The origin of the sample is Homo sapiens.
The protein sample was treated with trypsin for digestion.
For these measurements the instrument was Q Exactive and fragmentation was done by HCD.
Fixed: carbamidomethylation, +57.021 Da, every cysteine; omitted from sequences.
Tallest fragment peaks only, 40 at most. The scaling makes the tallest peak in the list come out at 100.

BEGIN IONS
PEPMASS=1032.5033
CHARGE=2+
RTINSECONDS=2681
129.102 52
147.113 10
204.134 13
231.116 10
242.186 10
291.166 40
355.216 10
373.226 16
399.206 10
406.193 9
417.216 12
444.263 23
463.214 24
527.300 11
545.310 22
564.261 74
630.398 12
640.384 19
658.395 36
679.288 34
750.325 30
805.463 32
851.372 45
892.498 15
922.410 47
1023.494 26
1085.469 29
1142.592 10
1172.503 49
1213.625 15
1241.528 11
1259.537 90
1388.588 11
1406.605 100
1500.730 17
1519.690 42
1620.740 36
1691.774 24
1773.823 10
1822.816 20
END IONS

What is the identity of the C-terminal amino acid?
K, that is, lysine.

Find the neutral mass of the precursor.
2062.992 Da. Working: subtract the proton mass 1.00728 from the m/z, then multiply by 2.

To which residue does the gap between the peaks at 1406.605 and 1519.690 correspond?
The gap equals 113.085 and corresponds to leucine or isoleucine (L/I), which has a residue mass of 113.084.

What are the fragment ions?
y1 at 147.113 | y2 at 204.134 | y3 at 291.166 | y4 at 406.193 | y5 at 463.214 | y6 at 564.261 | y7 at 679.288 | y8 at 750.325 | y9 at 851.372 | y10 at 922.410 | y11 at 1085.469 | y12 at 1172.503 | y13 at 1259.537 | y14 at 1406.605 | y15 at 1519.690 | y16 at 1620.740 | y17 at 1691.774 | y18 at 1822.816 | b2 at 242.186 | b3 at 373.226 | b4 at 444.263 | b5 at 545.310 | b6 at 658.395 | b7 at 805.463 | b8 at 892.498 | b10 at 1142.592 | b11 at 1213.625 | b14 at 1500.730 | b17 at 1773.823 | y1-H2O at 129.102 | y13-H2O at 1241.528 | y14-H2O at 1388.588 | b3-H2O at 355.216 | b5-H2O at 527.300 | b6-H2O at 640.384 | a6 at 630.398 | precursor-H2O²⁺ at 1023.494 | int(LMAT) at 417.216

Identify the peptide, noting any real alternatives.
KLMATLFSSYATADTGDSGK (confidence 99%)

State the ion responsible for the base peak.
The annotation at m/z 1406.605 is y14, which stands for the last 14 residues (FSSYATADTGDSGK), charge 1+.

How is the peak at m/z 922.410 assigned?
m/z 922.410 is assigned as y10, that is, the last 10 residues (ATADTGDSGK), charge 1+.

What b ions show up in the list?
b2, b3, b4, b5, b6, b7, b8, b10, b11, b14 and b17.